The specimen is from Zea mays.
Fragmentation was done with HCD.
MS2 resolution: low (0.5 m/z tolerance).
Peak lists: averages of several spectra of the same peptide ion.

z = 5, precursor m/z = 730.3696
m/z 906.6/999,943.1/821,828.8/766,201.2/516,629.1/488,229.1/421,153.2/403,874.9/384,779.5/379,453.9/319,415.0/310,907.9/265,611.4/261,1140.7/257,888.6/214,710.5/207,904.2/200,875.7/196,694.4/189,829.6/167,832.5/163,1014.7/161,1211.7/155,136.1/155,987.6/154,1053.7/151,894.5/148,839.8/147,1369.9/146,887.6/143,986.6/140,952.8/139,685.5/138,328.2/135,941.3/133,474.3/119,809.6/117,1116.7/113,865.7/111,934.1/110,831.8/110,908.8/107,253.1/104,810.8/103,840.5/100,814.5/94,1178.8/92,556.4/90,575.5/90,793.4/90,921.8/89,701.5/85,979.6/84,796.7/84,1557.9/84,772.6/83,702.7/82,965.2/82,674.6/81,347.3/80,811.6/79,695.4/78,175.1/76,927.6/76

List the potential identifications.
{"HDNVDIVVIRENSEGEYSGLEHEVVPGVVESLK": "98%"}

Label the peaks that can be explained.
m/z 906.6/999 [?],943.1/821 [?],828.8/766 [y8],201.2/516 [?],629.1/488 [?],229.1/421 [?],153.2/403 [?],874.9/384 [b23+++],779.5/379 [?],453.9/319 [?],415.0/310 [y8++],907.9/265 [b24+++],611.4/261 [?],1140.7/257 [?],888.6/214 [?],710.5/207 [?],904.2/200 [b16++],875.7/196 [?],694.4/189 [b6],829.6/167 [?],832.5/163 [?],1014.7/161 [y19++],1211.7/155 [?],136.1/155 [Y immonium],987.6/154 [b9-H2O],1053.7/151 [?],894.5/148 [?],839.8/147 [b15++ or y16++],1369.9/146 [y25-H2O++],887.6/143 [?],986.6/140 [?],952.8/139 [y26+++],685.5/138 [?],328.2/135 [?],941.3/133 [?],474.3/119 [?],809.6/117 [?],1116.7/113 [?],865.7/111 [?],934.1/110 [?],831.8/110 [b22+++ or y16-NH3++],908.8/107 [?],253.1/104 [b2],810.8/103 [?],840.5/100 [?],814.5/94 [?],1178.8/92 [b21++],556.4/90 [?],575.5/90 [y5],793.4/90 [b7],921.8/89 [y17++],701.5/85 [?],979.6/84 [?],796.7/84 [y15++],1557.9/84 [?],772.6/83 [?],702.7/82 [?],965.2/82 [?],674.6/81 [y6],347.3/80 [y3],811.6/79 [?],695.4/78 [b6 isotope],175.1/76 [b3-H2O++],927.6/76 [y9]